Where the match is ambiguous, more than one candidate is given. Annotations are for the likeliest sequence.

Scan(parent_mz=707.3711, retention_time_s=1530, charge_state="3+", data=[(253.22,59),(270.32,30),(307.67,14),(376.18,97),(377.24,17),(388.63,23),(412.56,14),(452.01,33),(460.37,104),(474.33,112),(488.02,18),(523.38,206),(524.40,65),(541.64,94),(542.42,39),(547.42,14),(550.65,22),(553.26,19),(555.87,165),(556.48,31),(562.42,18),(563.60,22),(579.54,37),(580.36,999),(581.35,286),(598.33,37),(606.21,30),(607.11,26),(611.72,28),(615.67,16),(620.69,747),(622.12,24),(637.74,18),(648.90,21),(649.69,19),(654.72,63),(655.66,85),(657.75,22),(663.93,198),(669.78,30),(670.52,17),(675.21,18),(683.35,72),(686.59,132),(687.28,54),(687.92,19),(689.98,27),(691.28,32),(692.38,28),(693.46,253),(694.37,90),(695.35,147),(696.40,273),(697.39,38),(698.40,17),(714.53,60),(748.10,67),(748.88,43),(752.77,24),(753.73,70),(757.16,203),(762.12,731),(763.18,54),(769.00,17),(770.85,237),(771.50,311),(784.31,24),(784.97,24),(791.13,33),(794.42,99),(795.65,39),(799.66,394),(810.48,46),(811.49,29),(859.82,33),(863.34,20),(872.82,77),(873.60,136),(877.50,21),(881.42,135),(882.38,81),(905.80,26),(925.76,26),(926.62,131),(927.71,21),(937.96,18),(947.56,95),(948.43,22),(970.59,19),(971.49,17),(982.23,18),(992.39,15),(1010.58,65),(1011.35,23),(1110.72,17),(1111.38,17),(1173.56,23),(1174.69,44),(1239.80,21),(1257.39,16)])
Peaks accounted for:
580.36 → y3+
620.69 → b10++
762.12 → b13-H2O++
799.66 → b14++
581.35 → y3+ iso1
693.46 → y4+
770.85 → b13++
523.38 → y2+
663.93 → b11++
555.87 → b9++
881.42 → y6+
474.33 → b8++
794.42 → y5+
376.18 → y1+
947.56 → b8+
694.37 → y4+ iso1
655.66 → y9++ or b11-NH3++
882.38 → y6+ iso1
1010.58 → y7+
524.40 → y2+ iso1
714.53 → b12++
810.48 → b7+
270.32 → b2+
811.49 → b7+ iso1
1173.56 → y8+
948.43 → b8+ iso1
877.50 → y13++
377.24 → y1+ iso1
Leading candidate: IRPGEQEHYESTIGFK(tmt) (99%)
Elemental formula: C92[13C]4H147N24[15N]O29
Matched intensity: 62%
Bonds covered: 11 of 15
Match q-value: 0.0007
Protein's organism: Mus musculus
Measured neutral mass: 2119.091 Da
Stretches of unproven order: I1-R2, G4-E7

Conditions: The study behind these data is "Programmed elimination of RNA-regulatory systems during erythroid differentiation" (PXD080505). Species listed for the study: Homo sapiens and Mus musculus. Sample details: material: sorted blood reticulocytes; method: TMT multiplexed, SPS-MS3 with FAIMS; fraction: BPRP fraction 10. The peptides come from proteins digested with trypsin. These are CID spectra. Fragment m/z values are accurate only to about 0.5.